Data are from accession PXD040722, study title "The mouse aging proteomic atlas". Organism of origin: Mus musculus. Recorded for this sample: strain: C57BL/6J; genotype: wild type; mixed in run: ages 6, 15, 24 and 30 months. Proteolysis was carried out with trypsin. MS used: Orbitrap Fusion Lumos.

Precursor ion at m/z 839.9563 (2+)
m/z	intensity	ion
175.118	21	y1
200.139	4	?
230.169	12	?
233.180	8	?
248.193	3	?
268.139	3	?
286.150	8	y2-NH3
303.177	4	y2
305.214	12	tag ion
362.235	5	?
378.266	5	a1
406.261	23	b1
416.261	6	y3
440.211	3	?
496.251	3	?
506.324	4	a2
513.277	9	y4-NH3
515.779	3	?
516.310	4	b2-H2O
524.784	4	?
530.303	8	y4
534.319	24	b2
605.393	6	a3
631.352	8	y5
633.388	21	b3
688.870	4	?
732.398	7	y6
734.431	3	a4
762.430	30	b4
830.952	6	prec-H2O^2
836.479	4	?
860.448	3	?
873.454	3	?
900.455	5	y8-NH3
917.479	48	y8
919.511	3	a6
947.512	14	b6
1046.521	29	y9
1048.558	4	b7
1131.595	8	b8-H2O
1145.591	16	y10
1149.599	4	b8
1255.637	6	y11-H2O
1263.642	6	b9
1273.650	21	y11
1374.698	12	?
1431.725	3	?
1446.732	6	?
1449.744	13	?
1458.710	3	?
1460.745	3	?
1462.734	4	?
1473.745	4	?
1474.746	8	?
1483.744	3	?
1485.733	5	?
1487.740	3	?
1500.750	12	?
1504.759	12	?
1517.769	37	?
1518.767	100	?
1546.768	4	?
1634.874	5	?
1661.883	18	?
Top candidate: [TMTpro]-TQVEGQTTNLQR (confident, 99%)
PTMs: a TMTpro tag on the N-terminus | Calculated monoisotopic mass: 1677.8971 Da | Precursor mass error: +0.6 ppm | Backbone bonds with an ion: 10 of 11 | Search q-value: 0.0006 | Neutral mass: 1677.898 Da | Specificity: one end was not made by the enzyme